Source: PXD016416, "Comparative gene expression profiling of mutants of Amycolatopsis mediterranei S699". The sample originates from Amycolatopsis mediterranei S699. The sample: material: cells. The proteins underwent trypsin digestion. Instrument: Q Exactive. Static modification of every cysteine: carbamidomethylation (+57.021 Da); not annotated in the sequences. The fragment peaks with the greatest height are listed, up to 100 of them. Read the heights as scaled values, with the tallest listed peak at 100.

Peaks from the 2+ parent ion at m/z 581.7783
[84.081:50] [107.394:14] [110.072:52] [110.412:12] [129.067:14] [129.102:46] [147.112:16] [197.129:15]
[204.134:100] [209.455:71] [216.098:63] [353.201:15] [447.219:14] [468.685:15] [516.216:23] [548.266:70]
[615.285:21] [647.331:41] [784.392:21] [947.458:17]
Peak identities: 147.112 (y1), 204.134 (y2), 447.219 (y5), 548.266 (y6), 647.331 (y7), 784.392 (y8), 947.458 (y9), 216.098 (b2), 516.216 (b4), 615.285 (b5), 129.102 (y1-H2O), 129.067 (internal GA), 84.081 (immonium K-NH3), 110.072 (immonium H)
Proposed sequence: TNYHVTGADGK
How sure: 99%
PTMs: none | Chemical formula: C49H75N15O18 | Calculated mass: 1161.5415 Da | Precursor error: +0.5 ppm | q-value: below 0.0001 | Organism: Amycolatopsis mediterranei